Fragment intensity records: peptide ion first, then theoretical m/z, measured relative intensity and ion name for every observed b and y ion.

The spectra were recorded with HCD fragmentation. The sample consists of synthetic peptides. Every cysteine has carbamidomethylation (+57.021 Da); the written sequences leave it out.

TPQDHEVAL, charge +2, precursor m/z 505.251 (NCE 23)
132.102, 220 "y(1)"
199.108, 50 "b(2)"
203.139, 490 "y(2)"
302.207, 30 "y(3)"
354.651, 110 "b(6)^2+"
404.185, 480 "b(7)^2+"
406.201, 40 "y(7)^2+"
439.704, 999 "b(8)^2+"
454.727, 220 "y(8)^2+"
568.309, 10 "y(5)"
579.252, 30 "b(5)"
683.336, 30 "y(6)"
708.295, 160 "b(6)"
807.363, 579 "b(7)"
811.394, 60 "y(7)"
878.400, 340 "b(8)"
908.447, 40 "y(8)"

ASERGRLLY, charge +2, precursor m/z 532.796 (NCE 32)
159.076, 188 "b(2)"
182.081, 787 "y(1)"
295.165, 270 "y(2)"
329.175, 776 "b(6)^2+"
385.717, 364 "b(7)^2+"
389.240, 811 "y(6)^2+"
442.259, 999 "b(8)^2+"
444.220, 141 "b(4)"
453.761, 188 "y(7)^2+"
497.277, 141 "y(8)^2+"
501.242, 24 "b(5)"
564.350, 47 "y(4)"
621.372, 588 "y(5)"
657.343, 47 "b(6)"

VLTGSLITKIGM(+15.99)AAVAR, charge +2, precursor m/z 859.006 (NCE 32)
175.119, 397 "y(1)"
213.160, 445 "b(2)"
246.156, 108 "y(2)"
314.207, 84 "b(3)"
345.224, 72 "y(3)"
371.229, 96 "b(4)"
416.262, 96 "y(4)"
458.261, 289 "b(5)"
466.771, 84 "y(9)^2+"
487.299, 132 "y(5)"
517.295, 96 "y(10)^2+"
571.345, 373 "b(6)"
573.837, 72 "y(11)^2+"
630.379, 132 "y(12)^2+"
634.334, 48 "y(6)"
673.895, 96 "y(13)^2+"
684.429, 120 "b(7)"
691.356, 686 "y(7)"
702.406, 193 "y(14)^2+"
752.929, 722 "y(15)^2+"
785.477, 36 "b(8)"
804.440, 590 "y(8)"
809.471, 180 "y(16)^2+"
913.572, 60 "b(9)"
932.535, 397 "y(9)"
1026.656, 193 "b(10)"
1033.582, 999 "y(10)"
1083.677, 193 "b(11)"
1146.666, 578 "y(11)"
1259.750, 120 "y(12)"
1346.782, 60 "y(13)"
1403.804, 120 "y(14)"
1504.852, 169 "y(15)"

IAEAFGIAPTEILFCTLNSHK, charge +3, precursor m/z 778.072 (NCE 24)
147.113, 20 "y(1)"
185.128, 450 "b(2)"
284.172, 20 "y(2)"
314.171, 340 "b(3)"
371.204, 40 "y(3)"
385.208, 270 "b(4)"
485.247, 50 "y(4)"
503.742, 20 "y(8)^2+"
532.277, 160 "b(5)"
560.284, 10 "y(9)^2+"
589.298, 120 "b(6)"
598.331, 20 "y(5)"
699.378, 50 "y(6)"
702.382, 90 "b(7)"
773.419, 40 "b(8)"
780.398, 629 "y(13)^2+"
815.917, 829 "y(14)^2+"
859.409, 100 "y(7)"
872.459, 200 "y(15)^2+"
900.969, 999 "y(16)^2+"
974.503, 629 "y(17)^2+"
1006.477, 150 "y(8)"
1010.022, 290 "y(18)^2+"
1074.543, 180 "y(19)^2+"
1100.562, 20 "b(11)"
1110.062, 80 "y(20)^2+"
1119.562, 90 "y(9)"
1213.646, 20 "b(12)"
1232.646, 30 "y(10)"
1361.688, 20 "y(11)"
1559.789, 90 "y(13)"
1630.826, 20 "y(14)"

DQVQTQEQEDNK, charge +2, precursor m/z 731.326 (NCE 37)
147.113, 40 "y(1)"
244.093, 999 "b(2)"
261.156, 170 "y(2)"
343.161, 120 "b(3)"
376.183, 90 "y(3)"
505.225, 100 "y(4)"
633.284, 60 "y(5)"
762.326, 120 "y(6)"
890.385, 60 "y(7)"
991.433, 200 "y(8)"
1119.491, 70 "y(9)"
1218.560, 70 "y(10)"

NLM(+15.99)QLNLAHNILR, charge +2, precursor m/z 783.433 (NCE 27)
175.119, 280 "y(1)"
228.134, 260 "b(2)"
288.203, 190 "y(2)"
375.170, 340 "b(3)"
401.287, 100 "y(3)"
503.228, 280 "b(4)"
515.330, 380 "y(4)"
532.322, 20 "y(9)^2+"
583.293, 20 "b(10)^2+"
596.352, 120 "y(10)^2+"
616.312, 270 "b(5)"
652.389, 639 "y(5)"
669.869, 999 "y(11)^2+"
723.426, 709 "y(6)"
726.411, 230 "y(12)^2+"
730.355, 80 "b(6)"
836.510, 370 "y(7)"
843.439, 180 "b(7)"
914.476, 80 "b(8)"
950.553, 979 "y(8)"
1051.535, 150 "b(9)"
1063.637, 500 "y(9)"
1165.578, 70 "b(10)"
1191.696, 529 "y(10)"
1278.662, 90 "b(11)"
1338.731, 160 "y(11)"
1391.746, 120 "b(12)"

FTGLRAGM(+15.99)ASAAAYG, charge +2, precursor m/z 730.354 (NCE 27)
239.103, 889 "y(2)"
249.123, 80 "b(2)"
306.145, 60 "b(3)"
310.140, 150 "y(3)"
381.177, 50 "y(4)"
461.234, 100 "b(9)^2+"
504.750, 200 "b(10)^2+"
540.269, 509 "b(11)^2+"
575.330, 60 "b(5)"
575.787, 869 "b(12)^2+"
611.306, 440 "b(13)^2+"
646.367, 60 "b(6)"
692.838, 70 "b(14)^2+"
850.424, 70 "b(8)"
921.461, 100 "b(9)"
1008.493, 110 "b(10)"
1041.478, 20 "y(11)"
1079.530, 220 "b(11)"
1150.567, 390 "b(12)"
1211.584, 40 "y(13)"
1221.604, 999 "b(13)"

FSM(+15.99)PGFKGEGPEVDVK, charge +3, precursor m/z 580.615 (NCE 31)
147.113, 140 "y(1)"
235.108, 90 "b(2)"
246.181, 450 "y(2)"
343.690, 30 "y(6)^2+"
361.208, 60 "y(3)"
372.200, 20 "y(7)^2+"
382.143, 60 "b(3)"
460.277, 50 "y(4)"
529.280, 30 "y(10)^2+"
589.319, 30 "y(5)"
602.814, 20 "y(11)^2+"
631.325, 90 "y(12)^2+"
679.851, 999 "y(13)^2+"
686.372, 50 "y(6)"
743.393, 140 "y(7)"
753.369, 110 "y(14)^2+"
796.885, 130 "y(15)^2+"
872.436, 30 "y(8)"
929.457, 230 "y(9)"
1057.552, 60 "y(10)"
1261.642, 20 "y(12)"
1358.695, 10 "y(13)"

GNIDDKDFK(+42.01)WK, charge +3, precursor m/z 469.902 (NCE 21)
147.113, 30 "y(1)"
172.072, 220 "b(2)"
252.152, 10 "y(3)^2+"
285.156, 30 "b(3)"
325.687, 30 "y(4)^2+"
333.192, 110 "y(2)"
447.248, 50 "y(6)^2+"
503.298, 110 "y(3)"
504.761, 420 "y(7)^2+"
562.275, 999 "y(8)^2+"
618.817, 789 "y(9)^2+"
650.366, 40 "y(4)"
765.393, 60 "y(5)"
905.400, 40 "b(8)"

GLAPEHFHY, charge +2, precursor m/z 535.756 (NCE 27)
171.113, 509 "b(2)"
182.081, 50 "y(1)"
242.150, 190 "b(3)"
319.140, 80 "y(2)"
415.185, 999 "y(6)^2+"
445.219, 80 "b(8)^2+"
450.704, 579 "y(7)^2+"
466.208, 50 "y(3)"
603.267, 120 "y(4)"
732.310, 80 "y(5)"
752.373, 10 "b(7)"
829.363, 819 "y(6)"
889.432, 30 "b(8)"
900.400, 260 "y(7)"

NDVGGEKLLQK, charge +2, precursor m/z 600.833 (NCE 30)
147.113, 999 "y(1)"
275.171, 739 "y(2)"
329.146, 190 "b(3)"
388.255, 789 "y(3)"
408.253, 40 "y(7)^2+"
436.764, 729 "y(8)^2+"
463.751, 10 "b(9)^2+"
486.298, 80 "y(9)^2+"
501.340, 709 "y(4)"
543.811, 799 "y(10)^2+"
629.434, 10 "y(5)"
700.326, 150 "b(7)"
813.410, 200 "b(8)"
815.499, 20 "y(7)"
872.520, 440 "y(8)"
926.494, 200 "b(9)"
1054.553, 130 "b(10)"
1086.615, 30 "y(10)"

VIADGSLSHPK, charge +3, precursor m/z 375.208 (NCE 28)
147.113, 370 "y(1)"
213.160, 393 "b(2)"
244.166, 999 "y(2)"
284.197, 34 "b(3)"
291.174, 45 "y(5)^2+"
334.690, 123 "y(6)^2+"
363.201, 191 "y(7)^2+"
381.224, 191 "y(3)"
420.714, 741 "y(8)^2+"
456.233, 292 "y(9)^2+"
468.257, 819 "y(4)"
489.256, 34 "b(10)^2+"
581.341, 494 "y(5)"
668.373, 393 "y(6)"
725.394, 539 "y(7)"
840.421, 775 "y(8)"
911.458, 225 "y(9)"